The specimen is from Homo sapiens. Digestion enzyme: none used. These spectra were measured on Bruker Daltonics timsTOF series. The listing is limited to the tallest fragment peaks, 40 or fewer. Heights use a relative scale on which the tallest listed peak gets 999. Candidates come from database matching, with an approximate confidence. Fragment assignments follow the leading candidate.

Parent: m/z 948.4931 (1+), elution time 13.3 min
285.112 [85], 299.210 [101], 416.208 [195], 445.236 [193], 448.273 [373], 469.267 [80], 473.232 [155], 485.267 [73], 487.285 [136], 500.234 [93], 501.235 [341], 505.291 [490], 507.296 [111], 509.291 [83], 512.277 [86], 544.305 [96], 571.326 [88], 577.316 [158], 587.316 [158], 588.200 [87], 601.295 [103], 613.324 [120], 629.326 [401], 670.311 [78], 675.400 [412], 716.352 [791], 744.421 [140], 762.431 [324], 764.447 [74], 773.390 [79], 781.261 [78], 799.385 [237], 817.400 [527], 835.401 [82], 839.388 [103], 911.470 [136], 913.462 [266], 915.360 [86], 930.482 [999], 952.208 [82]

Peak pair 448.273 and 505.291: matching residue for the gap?
A residue mass of 57.021, that of glycine (G), matches the observed gap of 57.018.

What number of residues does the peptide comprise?
It has 10 residues.

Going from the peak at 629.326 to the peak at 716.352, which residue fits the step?
A difference of 87.026 is observed; it matches serine (S), residue mass 87.032.

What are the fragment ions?
448.27 y4
505.29 y5
675.40 y7
762.43 y8
629.33 b7
716.35 b8
817.40 b9
487.29 y5-H2O
744.42 y8-H2O
799.39 b9-H2O
930.48 parent-H2O
299.21 internal LGK

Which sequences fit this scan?
GESGLGKSTL
Confidence in the match: 99%

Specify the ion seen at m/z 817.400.
The ion at m/z 817.400 is b9, corresponding to the first 9 residues (GESGLGKST), charge 1+.

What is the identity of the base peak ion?
The signal at m/z 930.482 corresponds to parent-H2O, namely the whole peptide after loss of water.

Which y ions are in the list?
y4, y5, y7 and y8.